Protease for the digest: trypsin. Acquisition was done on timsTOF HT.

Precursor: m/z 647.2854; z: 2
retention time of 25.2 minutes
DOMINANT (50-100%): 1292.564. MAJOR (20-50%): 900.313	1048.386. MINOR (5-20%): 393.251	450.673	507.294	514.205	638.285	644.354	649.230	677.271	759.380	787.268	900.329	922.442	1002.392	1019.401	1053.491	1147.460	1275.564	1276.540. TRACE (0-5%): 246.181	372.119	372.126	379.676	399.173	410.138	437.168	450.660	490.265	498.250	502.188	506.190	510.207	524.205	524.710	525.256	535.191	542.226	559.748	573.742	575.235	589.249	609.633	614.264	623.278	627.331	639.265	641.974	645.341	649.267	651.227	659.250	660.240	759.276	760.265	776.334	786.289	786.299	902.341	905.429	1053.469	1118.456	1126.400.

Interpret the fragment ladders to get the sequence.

In neutral form, the 2+ precursor at m/z 647.2854 has a mass of 1292.556 Da.

Beginning at water plus a proton (19.018), read the y ions from the C-terminus:
y2 246.181: +227.163 = a gap (could be K + V, in either order)
y3 393.251: +147.070 = F
y4 507.294: +114.043 = N
y5 644.354: +137.060 = H
y6 759.380: +115.026 = D
y7 922.442: +163.062 = Y
y8 1053.491: +131.049 = M
Step from the last y ion to MH+: 240.07 = unidentified residues

b ladder, read from the N-terminal end, beginning with a proton (1.007):
b? 372.119: +371.112 = unidentified residues
b? 535.191: +163.072 = Y
b? 787.268: +252.077 = a gap (could be D + H, in either order)
b? 1048.386: +261.118 = a gap (could be F + N, in either order)
b? 1147.460: +99.074 = V
Remaining mass between the last b ion and MH+ - H2O: 128.09 = K

These singly charged ions give only part of the sequence: {240.07}MYDHNFVK.

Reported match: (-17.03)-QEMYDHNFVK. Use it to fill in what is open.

The gap of 240.07 is (-17.03)-QE, calculated 240.075.
Calculated mass 1292.550 Da; observed 1292.556 Da.

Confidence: 99%
Explained peaks: 1048.386 [b8]; 759.380 [y6]; 922.442 [y7]; 644.354 [y5]; 1147.460 [b9]; 507.294 [y4]; 1053.491 [y8]; 393.251 [y3]; 514.205 [internal DHNF]; 638.285 [precursor-18(2+)]; 787.268 [b6]; 498.250 [internal HNFV]; 759.276 [a6]; 627.331 [y5-17]; 372.119 [b3]; 410.138 [internal MYD]; 905.429 [y7-17]; 246.181 [y2]; 490.265 [y4-17]; 535.191 [b4]